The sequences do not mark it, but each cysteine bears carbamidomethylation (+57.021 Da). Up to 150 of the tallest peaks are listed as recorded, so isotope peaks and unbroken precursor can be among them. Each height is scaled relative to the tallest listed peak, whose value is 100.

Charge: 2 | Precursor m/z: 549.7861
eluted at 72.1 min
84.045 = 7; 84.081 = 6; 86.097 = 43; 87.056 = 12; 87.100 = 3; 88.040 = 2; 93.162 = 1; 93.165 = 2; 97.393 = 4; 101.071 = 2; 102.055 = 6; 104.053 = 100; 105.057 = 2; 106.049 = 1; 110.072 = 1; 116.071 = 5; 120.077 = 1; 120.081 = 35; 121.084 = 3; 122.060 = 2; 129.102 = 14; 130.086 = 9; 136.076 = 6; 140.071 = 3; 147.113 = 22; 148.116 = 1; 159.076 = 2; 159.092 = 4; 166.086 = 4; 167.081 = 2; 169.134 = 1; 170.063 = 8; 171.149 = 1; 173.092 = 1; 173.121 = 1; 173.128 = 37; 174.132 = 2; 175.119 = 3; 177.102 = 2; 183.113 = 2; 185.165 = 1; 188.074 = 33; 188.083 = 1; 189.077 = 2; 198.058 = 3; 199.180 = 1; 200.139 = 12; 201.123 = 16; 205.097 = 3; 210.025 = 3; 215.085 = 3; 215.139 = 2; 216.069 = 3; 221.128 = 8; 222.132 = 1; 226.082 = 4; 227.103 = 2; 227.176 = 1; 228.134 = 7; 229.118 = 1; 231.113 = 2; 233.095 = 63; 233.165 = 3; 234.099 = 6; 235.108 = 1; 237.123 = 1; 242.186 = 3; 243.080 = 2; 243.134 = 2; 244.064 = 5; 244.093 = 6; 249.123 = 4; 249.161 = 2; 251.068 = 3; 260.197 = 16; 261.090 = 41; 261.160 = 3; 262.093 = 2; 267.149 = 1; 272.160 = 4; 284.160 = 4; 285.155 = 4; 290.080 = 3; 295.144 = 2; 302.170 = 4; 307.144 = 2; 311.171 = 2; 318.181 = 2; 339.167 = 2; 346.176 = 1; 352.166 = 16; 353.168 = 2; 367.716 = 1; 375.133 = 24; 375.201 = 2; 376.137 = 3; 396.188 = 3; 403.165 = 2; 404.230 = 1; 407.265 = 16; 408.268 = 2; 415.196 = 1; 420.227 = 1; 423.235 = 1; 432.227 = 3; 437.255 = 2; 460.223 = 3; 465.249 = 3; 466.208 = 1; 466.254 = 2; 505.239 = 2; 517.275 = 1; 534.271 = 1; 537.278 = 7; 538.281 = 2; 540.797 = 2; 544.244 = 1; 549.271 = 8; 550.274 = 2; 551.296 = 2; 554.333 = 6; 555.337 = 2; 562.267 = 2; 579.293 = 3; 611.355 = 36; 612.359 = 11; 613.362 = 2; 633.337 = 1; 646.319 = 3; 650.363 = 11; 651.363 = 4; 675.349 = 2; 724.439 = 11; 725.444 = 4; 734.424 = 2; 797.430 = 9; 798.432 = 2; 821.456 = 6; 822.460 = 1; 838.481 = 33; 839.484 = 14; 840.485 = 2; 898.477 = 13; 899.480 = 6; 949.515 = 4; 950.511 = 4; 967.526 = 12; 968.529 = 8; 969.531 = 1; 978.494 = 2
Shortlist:
1. MENIGFFLK [0.99]
Elemental formula: C52H79N11O13S
Theoretical neutral mass: 1097.5580 Da
Error: -0.3 ppm
Share of listed intensity explained: 67%
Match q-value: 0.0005
Measured neutral mass: 1097.558 Da
Specificity: one end was not made by the enzyme
Order taken from the database: none
Peak labels: immonium M = 104.053, a2 = 233.095, immonium L/I = 86.097, b2 = 261.090, y5 = 611.355, immonium F = 120.081, y7 = 838.481, b3 = 375.133, y1 = 147.113, y3 = 407.265, y2 = 260.197, int. GFF = 352.166, y7 isotope = 839.484, y1-H2O = 129.102, y8 = 967.526, int. NI-CO = 200.139, immonium N = 87.056, y6 = 724.439, y5 isotope = 612.359, y1-NH3 = 130.086, y8 isotope = 968.529, int. NI = 228.134, immonium E-H2O = 84.045, int. EN = 244.093, immonium K-NH3 = 84.081, a2 isotope = 234.099, y4 = 554.333, immonium E = 102.055, y7-NH3 = 821.456, y6 isotope = 725.444, y8-H2O isotope = 950.511, y8-H2O = 949.515, int. EN-H2O = 226.082, int. NIG = 285.155, int. NIGF = 432.227, int. IGFF = 465.249, int. GF = 205.097, immonium F isotope = 121.084, int. FL = 261.160, int. FL-CO = 233.165, y2-H2O = 242.186, immonium L/I isotope = 87.100, b3 isotope = 376.137, y7 2nd isotope = 840.485, y3 isotope = 408.268, b2-H2O = 243.080, immonium M isotope = 105.057, b2 isotope = 262.093, int. GF-CO = 177.102, y4 isotope = 555.337, int. FF = 295.144, int. IGF = 318.181, int. GFF isotope = 353.168, y5 2nd isotope = 613.362, int. IGFF isotope = 466.254, y8 2nd isotope = 969.531, y1 isotope = 148.116, int. FF-CO = 267.149, y7-NH3 isotope = 822.460

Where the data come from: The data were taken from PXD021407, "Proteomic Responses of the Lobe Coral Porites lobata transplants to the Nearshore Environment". Taxon: Porites lobata. The sample: material: coral fragment; extract: host S9 post-mitochondrial protein fraction, tryptic digest. The peptides result from digestion with trypsin. The instrument in this experiment was Q Exactive; ions were fragmented by HCD.